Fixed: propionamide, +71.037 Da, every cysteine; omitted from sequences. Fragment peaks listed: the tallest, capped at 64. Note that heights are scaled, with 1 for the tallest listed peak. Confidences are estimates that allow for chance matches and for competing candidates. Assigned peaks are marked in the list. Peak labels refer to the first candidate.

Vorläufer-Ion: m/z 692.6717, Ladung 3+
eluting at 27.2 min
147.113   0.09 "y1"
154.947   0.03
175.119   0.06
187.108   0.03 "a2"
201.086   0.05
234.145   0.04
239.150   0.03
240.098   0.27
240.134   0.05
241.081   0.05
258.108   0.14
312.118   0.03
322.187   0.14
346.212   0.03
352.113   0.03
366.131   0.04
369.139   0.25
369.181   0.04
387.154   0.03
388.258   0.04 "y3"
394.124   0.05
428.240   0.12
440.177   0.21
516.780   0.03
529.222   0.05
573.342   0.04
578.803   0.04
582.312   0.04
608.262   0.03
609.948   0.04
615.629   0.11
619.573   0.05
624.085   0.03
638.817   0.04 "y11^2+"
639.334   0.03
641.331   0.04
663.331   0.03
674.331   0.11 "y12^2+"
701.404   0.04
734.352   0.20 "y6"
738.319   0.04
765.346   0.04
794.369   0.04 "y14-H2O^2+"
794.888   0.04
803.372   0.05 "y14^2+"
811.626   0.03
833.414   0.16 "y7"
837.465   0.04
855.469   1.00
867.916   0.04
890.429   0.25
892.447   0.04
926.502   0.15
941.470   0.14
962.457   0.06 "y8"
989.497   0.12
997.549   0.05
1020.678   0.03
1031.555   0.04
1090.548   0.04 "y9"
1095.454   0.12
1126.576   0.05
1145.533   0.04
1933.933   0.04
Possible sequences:
* VDQKEEAGEKEVCGDQIK (confidence 0.99)
Modified residues: only the fixed ones | Elemental formula: C85H142N24O34S | Calculated monoisotopic mass: 2074.9841 Da | Intensity explained: 16% | Cleavages seen: 9 of 17 | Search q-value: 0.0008 | Source protein: Isoform 3 of Seipin (BSCL2, Q96G97-4) | Residues: 6-23

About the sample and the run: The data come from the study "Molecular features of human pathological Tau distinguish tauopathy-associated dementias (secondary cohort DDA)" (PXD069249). Material from Homo sapiens was analysed. Experimental condition: material: brain tissue, Brodmann area 39; extract: sarkosyl-insoluble fraction; clinical group: corticobasal degeneration. Peptides were produced with trypsin as the protease. Instrument and fragmentation method: Q Exactive HF, HCD.